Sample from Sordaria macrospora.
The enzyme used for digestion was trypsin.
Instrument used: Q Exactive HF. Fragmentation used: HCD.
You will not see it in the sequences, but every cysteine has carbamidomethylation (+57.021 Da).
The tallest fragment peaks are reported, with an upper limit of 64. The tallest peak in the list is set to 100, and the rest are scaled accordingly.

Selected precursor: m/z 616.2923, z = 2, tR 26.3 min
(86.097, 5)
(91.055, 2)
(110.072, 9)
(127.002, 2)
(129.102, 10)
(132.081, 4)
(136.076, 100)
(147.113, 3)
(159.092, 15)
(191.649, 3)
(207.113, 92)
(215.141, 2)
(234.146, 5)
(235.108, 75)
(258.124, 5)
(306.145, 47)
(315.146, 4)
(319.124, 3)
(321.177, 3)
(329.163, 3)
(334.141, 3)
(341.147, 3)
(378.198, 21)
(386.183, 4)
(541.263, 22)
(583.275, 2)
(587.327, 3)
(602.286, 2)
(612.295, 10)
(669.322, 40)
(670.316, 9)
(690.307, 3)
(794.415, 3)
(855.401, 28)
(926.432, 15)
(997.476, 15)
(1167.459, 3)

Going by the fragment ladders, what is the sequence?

The precursor is at m/z 616.2923, its charge is 2+, and its neutral mass is 1230.570 Da.

y ladder from the C-terminus, baseline water + proton = 19.018:
y1 147.113: +128.095 = K
y2 234.146: +87.033 = S
y3 321.177: +87.031 = S
y4 378.198: +57.021 = G
y5 541.263: +163.065 = Y
y6 612.295: +71.032 = A
y7 669.322: +57.027 = G
y8 855.401: +186.079 = W
y9 926.432: +71.031 = A
y10 997.476: +71.044 = A
Last y ion to MH+: 234.10 = a gap, perhaps A + Y, or F + S, or H + P

b ladder, read from the N-terminal end, beginning with a proton (1.007):
b2 235.108: +234.101 = a gap, perhaps A + Y, or F + S, or H + P
b3 306.145: +71.037 = A

From these steps alone: <gap 234.101>AAWGAYGSSK.

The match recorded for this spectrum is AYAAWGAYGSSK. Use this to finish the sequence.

- AY: calculated 234.100, observed 234.101
Its calculated mass is 1230.567 Da, and the precursor gives 1230.570.

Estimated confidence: very strong, 99%
Peak assignments: y1-H2O = 129.10, imm. Y = 136.08, y1 = 147.11, imm. W = 159.09, a2 = 207.11, y2 = 234.15, b2 = 235.11, internal AW = 258.12, b3 = 306.15, internal AWG = 315.15, y3 = 321.18, internal AAW = 329.16, y4 = 378.20, internal AAWG = 386.18, y5 = 541.26, y6 = 612.30, y7 = 669.32, y8 = 855.40, y9 = 926.43, y10 = 997.48